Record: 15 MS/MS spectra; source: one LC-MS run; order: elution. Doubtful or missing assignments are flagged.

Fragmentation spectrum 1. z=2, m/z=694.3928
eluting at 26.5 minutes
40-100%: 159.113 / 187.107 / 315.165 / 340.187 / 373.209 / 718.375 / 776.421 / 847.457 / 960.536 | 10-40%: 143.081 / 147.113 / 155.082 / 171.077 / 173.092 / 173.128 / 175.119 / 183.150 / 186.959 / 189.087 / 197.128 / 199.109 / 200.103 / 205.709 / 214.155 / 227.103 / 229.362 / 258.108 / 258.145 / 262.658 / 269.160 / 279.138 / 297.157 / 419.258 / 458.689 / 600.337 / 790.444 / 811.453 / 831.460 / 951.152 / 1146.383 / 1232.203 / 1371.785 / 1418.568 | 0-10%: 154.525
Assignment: SVQILAVEEGSKK
Estimated probability: 99%
Other candidates: n/a
Elemental formula: C60H106N16O21
Bond coverage: 7 of 12
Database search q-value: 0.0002
Source protein: leucine--tRNA ligase (MMYC01_202298, A0A175W8V1)
Peak annotations: {"159.113": "a2", "315.165": "b3", "960.536": "y9", "187.107": "b2", "847.457": "y8", "776.421": "y7", "147.113": "y1", "297.157": "b3-H2O", "419.258": "y4"}

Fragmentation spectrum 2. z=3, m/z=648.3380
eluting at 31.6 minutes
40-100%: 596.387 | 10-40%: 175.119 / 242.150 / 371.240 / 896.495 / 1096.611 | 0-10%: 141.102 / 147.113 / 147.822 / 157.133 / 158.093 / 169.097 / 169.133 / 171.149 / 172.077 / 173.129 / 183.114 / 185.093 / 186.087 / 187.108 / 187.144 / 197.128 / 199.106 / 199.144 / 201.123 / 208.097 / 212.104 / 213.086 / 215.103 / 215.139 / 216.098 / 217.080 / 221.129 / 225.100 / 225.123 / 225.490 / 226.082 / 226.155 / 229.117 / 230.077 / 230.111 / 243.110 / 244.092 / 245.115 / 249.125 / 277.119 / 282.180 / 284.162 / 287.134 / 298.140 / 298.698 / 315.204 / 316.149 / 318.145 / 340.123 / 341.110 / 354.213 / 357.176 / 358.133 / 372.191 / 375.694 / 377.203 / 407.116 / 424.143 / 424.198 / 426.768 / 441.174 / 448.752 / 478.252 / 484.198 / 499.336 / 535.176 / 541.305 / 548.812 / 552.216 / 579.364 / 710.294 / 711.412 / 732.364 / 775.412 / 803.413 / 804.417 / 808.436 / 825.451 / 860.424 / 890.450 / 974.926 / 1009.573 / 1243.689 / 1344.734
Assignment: LQDNQTFSLANDPKPVR
Estimated probability: 99%
Other candidates: n/a
Elemental formula: C84H135N25O28
Bond coverage: 13 of 16
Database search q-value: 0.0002
Source protein: 5-methyltetrahydropteroyltriglutamate--homocysteine S-methyltransferase (MMYC01_210175, A0A175VRB1)
Peak annotations: {"596.387": "y5", "371.240": "y3", "896.495": "y8", "1096.611": "y10", "175.119": "y1", "242.150": "b2", "298.698": "y5++", "1243.689": "y11", "226.155": "PK internal", "825.451": "y7", "354.213": "y3-NH3", "221.129": "TF-CO internal", "225.123": "b2-NH3", "1009.573": "y9", "201.123": "SL internal", "579.364": "y5-NH3", "808.436": "y7-NH3", "1344.734": "y12", "711.412": "y6", "197.128": "PV internal", "499.336": "y4", "448.752": "y8++", "173.129": "SL-CO internal", "244.092": "QD internal", "357.176": "b3", "230.077": "DN internal", "243.110": "NQ internal", "169.133": "PV-CO internal", "213.086": "DP internal", "249.125": "TF internal", "548.812": "y10++", "158.093": "y1-NH3", "216.098": "QD-CO internal", "185.093": "DP-CO internal", "230.111": "QT internal", "358.133": "QDN internal", "186.087": "AN internal", "212.104": "QT-H2O internal", "183.114": "SL-H2O internal"}

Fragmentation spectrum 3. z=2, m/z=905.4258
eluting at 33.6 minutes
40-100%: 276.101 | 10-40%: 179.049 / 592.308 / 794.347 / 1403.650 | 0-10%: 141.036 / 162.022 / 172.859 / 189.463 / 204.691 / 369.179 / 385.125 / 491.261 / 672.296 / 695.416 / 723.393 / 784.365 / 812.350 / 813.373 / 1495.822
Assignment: ANSSEVSHPPNTVTIPC[Carbamidomethyl]
Estimated probability: 60%
Other candidates: none of these [40%]
Peak annotations: {"276.101": "y2", "179.049": "y1", "794.347": "b8-H2O", "1403.650": "b14-H2O", "812.350": "b8"}

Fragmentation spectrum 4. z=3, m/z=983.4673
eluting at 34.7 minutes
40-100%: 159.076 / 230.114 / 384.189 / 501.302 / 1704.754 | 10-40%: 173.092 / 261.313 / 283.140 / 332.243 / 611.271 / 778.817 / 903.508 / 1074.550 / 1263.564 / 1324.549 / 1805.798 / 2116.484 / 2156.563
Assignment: TGAATIADAGATAAVSNNEGEVETEDPEKK with an M+2 precursor
Estimated probability: 60%
Other candidates: none of these [40%]
Peak annotations: {"501.302": "y4", "230.114": "b3", "384.189": "b5-H2O", "1704.754": "y15", "159.076": "b2", "283.140": "b4-H2O", "173.092": "AT internal"}

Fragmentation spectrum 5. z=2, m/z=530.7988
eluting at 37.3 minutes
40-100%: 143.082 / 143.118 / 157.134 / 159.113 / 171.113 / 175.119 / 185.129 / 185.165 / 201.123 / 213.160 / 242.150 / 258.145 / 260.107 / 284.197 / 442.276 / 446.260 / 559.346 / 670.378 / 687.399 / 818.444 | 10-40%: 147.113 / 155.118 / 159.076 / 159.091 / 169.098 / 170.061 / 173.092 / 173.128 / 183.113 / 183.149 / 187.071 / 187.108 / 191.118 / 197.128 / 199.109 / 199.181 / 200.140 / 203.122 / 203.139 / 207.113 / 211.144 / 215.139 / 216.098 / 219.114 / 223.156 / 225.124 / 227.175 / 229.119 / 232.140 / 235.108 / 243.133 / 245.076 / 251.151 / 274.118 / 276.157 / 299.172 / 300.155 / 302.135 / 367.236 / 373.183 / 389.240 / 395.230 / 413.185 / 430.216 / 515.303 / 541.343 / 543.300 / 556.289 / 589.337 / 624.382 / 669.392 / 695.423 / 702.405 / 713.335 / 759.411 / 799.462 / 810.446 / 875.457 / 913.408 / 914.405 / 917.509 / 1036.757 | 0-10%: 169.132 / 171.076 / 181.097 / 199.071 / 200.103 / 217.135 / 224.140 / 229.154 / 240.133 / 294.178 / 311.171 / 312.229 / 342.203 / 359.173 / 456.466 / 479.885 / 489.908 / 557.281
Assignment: AAVMQLGLEK with an M+1 precursor
Estimated probability: 99%
Other candidates: n/a
Elemental formula: C46H82N12O14S
Bond coverage: 8 of 9
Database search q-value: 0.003
Source protein: Isoleucine--tRNA ligase, cytoplasmic (MMYC01_202023, A0A175WCW8)
Peak annotations: {"446.260": "y4", "818.444": "y7", "559.346": "y5", "242.150": "b3", "284.197": "LGL internal", "670.378": "y6-NH3", "687.399": "y6", "143.082": "b2", "258.145": "y2-H2O", "147.113": "y1", "389.240": "y3", "300.155": "GLE internal", "276.157": "y2", "669.392": "y6-H2O", "917.509": "y8", "299.172": "QLG internal", "224.140": "b3-H2O", "359.173": "VMQ internal"}

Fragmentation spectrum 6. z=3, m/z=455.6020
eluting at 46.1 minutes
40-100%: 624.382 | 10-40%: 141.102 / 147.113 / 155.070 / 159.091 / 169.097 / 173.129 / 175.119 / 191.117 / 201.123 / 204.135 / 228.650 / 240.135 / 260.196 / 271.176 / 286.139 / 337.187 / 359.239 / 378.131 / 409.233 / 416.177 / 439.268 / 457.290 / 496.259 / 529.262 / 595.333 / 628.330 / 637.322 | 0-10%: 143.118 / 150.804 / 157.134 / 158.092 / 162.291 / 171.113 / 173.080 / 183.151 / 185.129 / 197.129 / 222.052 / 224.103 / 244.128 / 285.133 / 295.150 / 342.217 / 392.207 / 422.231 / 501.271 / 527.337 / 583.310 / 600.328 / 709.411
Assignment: DKGDLVLPAPALR
Estimated probability: 99%
Other candidates: n/a
Elemental formula: C61H105N17O18
Bond coverage: 8 of 12
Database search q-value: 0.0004
Source protein: arginine--tRNA ligase (MMYC01_201826, A0A175WFY8)
Peak annotations: {"624.382": "y6", "175.119": "y1", "439.268": "y4-NH3", "628.330": "b6", "529.262": "b5", "416.177": "b4", "359.239": "y3", "286.139": "GDL internal", "271.176": "y2-NH3", "337.187": "PAPA internal", "240.135": "APA internal", "228.650": "y4++", "244.128": "b2", "342.217": "y3-NH3", "158.092": "y1-NH3"}

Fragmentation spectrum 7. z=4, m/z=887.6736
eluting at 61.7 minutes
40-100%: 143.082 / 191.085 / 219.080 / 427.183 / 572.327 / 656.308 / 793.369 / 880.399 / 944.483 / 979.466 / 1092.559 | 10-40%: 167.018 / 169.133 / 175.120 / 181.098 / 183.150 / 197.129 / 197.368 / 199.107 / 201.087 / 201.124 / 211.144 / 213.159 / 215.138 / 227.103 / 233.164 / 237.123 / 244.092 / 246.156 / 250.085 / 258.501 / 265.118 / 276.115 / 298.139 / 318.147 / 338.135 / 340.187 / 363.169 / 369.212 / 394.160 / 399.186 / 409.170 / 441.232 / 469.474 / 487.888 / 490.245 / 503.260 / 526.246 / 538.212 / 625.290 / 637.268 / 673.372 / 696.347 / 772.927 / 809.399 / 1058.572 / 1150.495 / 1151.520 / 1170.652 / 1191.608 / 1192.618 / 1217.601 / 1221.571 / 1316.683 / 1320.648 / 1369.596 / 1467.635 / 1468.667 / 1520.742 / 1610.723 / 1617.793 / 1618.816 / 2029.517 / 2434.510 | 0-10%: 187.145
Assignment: SMVTYEQIERDDAFLEPEAEVIVSHGSHEAR with an M+3 precursor
Estimated probability: 99%
Other candidates: n/a
Elemental formula: C152H234N42O54S
Bond coverage: 15 of 30
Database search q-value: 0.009
Source protein: Phenylalanine--tRNA ligase alpha subunit (MMYC01_207074, A0A175VVS0)
Peak annotations: {"880.399": "y8", "979.466": "y9", "1092.559": "y10", "219.080": "b2", "191.085": "a2", "656.308": "y6", "427.183": "EPEA internal", "793.369": "y7", "340.187": "LEP internal", "526.246": "PEAEV internal", "298.139": "PEA internal", "809.399": "y15++", "1192.618": "y11 isotope", "1191.608": "y11", "1617.793": "y15", "246.156": "y2", "696.347": "y13++", "175.120": "y1", "1320.648": "y12", "318.147": "b3", "1467.635": "b12", "1520.742": "y14", "394.160": "TYE internal"}

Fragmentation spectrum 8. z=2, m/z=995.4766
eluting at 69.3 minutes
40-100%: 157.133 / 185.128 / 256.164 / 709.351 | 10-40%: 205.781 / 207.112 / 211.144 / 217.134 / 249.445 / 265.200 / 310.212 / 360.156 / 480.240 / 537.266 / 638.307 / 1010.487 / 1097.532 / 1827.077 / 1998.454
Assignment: AIAYPFDNSGMLATGGFEK with an M+1 precursor
Estimated probability: 90%
Other candidates: n/a
Elemental formula: C90H133N21O28S
Bond coverage: 8 of 18
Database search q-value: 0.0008
Source protein: Serine-threonine kinase receptor-associated protein (MMYC01_204510, A0A175W4C5)
Peak annotations: {"185.128": "b2", "256.164": "b3", "709.351": "y7", "157.133": "a2", "638.307": "y6", "537.266": "y5", "1010.487": "y10", "1097.532": "y11", "360.156": "PFD internal", "480.240": "y4"}

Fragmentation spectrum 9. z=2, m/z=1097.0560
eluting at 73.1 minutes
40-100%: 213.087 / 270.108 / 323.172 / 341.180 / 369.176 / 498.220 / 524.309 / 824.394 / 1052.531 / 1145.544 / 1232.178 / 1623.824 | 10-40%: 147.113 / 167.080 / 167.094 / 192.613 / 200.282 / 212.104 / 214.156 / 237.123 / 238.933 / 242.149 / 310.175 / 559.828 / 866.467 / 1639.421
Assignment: SLPDGVEETLVGEGDVALTYK with an M+1 precursor
Estimated probability: 90%
Other candidates: n/a
Elemental formula: C96H154N22O36
Bond coverage: 6 of 20
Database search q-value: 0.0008
Source protein: SWI/SNF and RSC complexes subunit ssr3 (MMYC01_202019, A0A175WFH0)
Peak annotations: {"1052.531": "y10", "270.108": "PDG internal", "498.220": "PDGVE internal", "369.176": "PDGV internal", "524.309": "y4", "1623.824": "y15", "866.467": "y8", "310.175": "y2", "147.113": "y1"}

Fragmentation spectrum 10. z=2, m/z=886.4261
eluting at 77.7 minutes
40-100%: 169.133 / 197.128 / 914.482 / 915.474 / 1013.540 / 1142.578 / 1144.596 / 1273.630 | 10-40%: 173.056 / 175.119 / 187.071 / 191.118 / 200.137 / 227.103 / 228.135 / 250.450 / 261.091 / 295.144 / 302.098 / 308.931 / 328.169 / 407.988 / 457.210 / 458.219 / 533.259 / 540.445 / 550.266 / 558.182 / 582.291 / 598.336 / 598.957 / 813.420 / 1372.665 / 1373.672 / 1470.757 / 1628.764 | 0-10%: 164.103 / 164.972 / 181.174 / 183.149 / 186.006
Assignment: DGEPVMEVTSQFLYR with an M+1 precursor
Estimated probability: 99%
Other candidates: n/a
Elemental formula: C78H119N19O26S
Bond coverage: 9 of 14
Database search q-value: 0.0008
Source protein: Fatty acid synthase subunit beta (MMYC01_208574, A0A175W241)
Peak annotations: {"1273.630": "y10", "914.482": "y7", "1013.540": "y8", "1142.578": "y9", "175.119": "y1", "457.210": "EPVM internal", "813.420": "y6", "328.169": "PVM internal", "598.336": "y4", "302.098": "b3", "173.056": "b2"}

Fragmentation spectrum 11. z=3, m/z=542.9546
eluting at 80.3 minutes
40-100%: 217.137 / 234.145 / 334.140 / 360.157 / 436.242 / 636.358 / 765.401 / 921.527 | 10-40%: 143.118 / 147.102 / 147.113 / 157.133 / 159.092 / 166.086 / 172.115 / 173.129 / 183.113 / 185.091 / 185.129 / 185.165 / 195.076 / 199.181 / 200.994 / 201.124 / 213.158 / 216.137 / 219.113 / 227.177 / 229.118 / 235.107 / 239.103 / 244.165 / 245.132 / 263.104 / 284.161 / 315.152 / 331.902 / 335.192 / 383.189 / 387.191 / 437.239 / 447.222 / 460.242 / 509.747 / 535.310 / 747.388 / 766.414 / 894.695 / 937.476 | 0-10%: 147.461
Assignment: MLDFALAVETVTTSK with an M+1 precursor
Estimated probability: 99%
Other candidates: n/a
Elemental formula: C72H120N16O24S
Bond coverage: 9 of 14
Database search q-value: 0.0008
Source protein: ATP citrate synthase (MMYC01_202379, A0A175W850)
Peak annotations: {"334.140": "DFA internal", "436.242": "y4", "636.358": "y6", "217.137": "a2", "360.157": "b3", "234.145": "y2", "765.401": "y7", "335.192": "y3", "535.310": "y5", "147.113": "y1", "747.388": "y7-H2O", "447.222": "LDFA internal", "245.132": "b2", "159.092": "y3-H2O++", "216.137": "y2-H2O"}

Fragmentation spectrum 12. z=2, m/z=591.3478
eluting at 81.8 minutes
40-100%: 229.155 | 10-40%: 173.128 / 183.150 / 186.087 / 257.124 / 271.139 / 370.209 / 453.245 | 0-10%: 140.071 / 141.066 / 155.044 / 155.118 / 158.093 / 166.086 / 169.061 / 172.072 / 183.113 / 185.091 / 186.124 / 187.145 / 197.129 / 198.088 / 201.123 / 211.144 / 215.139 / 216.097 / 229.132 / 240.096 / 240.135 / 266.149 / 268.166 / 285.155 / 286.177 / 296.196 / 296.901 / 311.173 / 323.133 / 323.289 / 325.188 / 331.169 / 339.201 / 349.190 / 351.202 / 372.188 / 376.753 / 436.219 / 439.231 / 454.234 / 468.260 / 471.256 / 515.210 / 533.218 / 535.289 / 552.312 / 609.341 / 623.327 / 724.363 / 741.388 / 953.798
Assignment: NAALTVGNVLPL
Estimated probability: 99%
Other candidates: n/a
Elemental formula: C53H92N14O16
Bond coverage: 6 of 11
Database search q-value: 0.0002
Source protein: Uncharacterized protein (MMYC01_202458, A0A175WC50)
Peak annotations: {"229.155": "y2", "186.087": "b2", "257.124": "b3", "271.139": "VGN internal", "453.245": "b5-H2O", "173.128": "TV-CO internal", "370.209": "b4", "471.256": "b5", "211.144": "y2-H2O", "158.093": "a2", "552.312": "b6-H2O", "229.132": "a3", "172.072": "GN internal", "201.123": "TV internal", "240.096": "b3-NH3", "215.139": "LT internal", "724.363": "b8-NH3", "268.166": "ALT-H2O internal", "454.234": "b5-NH3", "372.188": "TVGN internal", "169.061": "b2-NH3", "741.388": "b8", "609.341": "b7-H2O", "286.177": "ALT internal", "197.129": "LT-H2O internal", "187.145": "LT-CO internal", "183.113": "TV-H2O internal"}

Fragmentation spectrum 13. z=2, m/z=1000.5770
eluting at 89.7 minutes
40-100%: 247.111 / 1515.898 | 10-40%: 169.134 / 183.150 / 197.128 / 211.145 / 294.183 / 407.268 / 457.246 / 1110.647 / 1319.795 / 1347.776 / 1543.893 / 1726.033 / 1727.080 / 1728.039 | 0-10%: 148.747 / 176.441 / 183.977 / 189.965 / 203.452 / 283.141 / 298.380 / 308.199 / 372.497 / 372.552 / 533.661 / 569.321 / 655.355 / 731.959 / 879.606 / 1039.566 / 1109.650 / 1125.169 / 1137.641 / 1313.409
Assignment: RIEAGQVGINVPIPVPLPM
Estimated probability: 80%
Other candidates: none of these [20%]
Peak annotations: {"247.111": "y2", "1515.898": "a15", "1347.776": "b13", "1543.893": "b15", "457.246": "y4", "294.183": "PVP internal", "407.268": "VPIP internal", "1137.641": "b11", "655.355": "b6", "569.321": "b11++", "308.199": "PIP internal"}

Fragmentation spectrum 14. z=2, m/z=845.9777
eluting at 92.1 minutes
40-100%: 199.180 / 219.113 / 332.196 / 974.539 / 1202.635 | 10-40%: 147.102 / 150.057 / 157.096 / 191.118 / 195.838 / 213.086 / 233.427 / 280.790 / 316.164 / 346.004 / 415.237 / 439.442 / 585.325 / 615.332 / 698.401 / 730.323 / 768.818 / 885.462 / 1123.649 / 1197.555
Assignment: AFLVSNVKDVELLLM
Estimated probability: 70%
Other candidates: none of these [30%]
Peak annotations: {"219.113": "b2", "1202.635": "b11", "332.196": "b3", "974.539": "b9", "191.118": "a2", "150.057": "y1"}

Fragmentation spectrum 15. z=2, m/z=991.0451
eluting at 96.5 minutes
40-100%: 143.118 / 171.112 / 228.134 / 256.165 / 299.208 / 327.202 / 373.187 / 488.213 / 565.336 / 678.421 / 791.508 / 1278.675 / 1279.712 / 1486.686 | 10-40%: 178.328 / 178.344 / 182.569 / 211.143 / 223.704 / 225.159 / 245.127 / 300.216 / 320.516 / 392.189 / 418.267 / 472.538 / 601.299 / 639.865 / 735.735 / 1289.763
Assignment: AVGVVYNPFQDLLFTGIK
Estimated probability: 90%
Other candidates: n/a
Elemental formula: C95H145N21O25
Bond coverage: 8 of 17
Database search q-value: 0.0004
Source protein: Inositol-1-monophosphatase (MMYC01_206251, A0A175VXN4)
Peak annotations: {"228.134": "b3", "488.213": "PFQD internal", "327.202": "b4", "299.208": "y3-H2O", "171.112": "b2", "143.118": "a2", "678.421": "y6", "256.165": "VGV internal", "373.187": "PFQ internal", "565.336": "y5", "791.508": "y7", "418.267": "y4", "601.299": "PFQDL internal", "639.865": "y11++"}

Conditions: Species: Madurella mycetomatis. Recorded for this sample: strain: MM55; material: mycelia; treatment: iron limitation; time: 7 days; medium: iron-deplete yeast nitrogen base with glucose and glutamine, pH 6.5; extract: SDS lysate, FASP tryptic digest. Digestion: trypsin. Spectra were acquired by HCD fragmentation; the instrument was Q Exactive.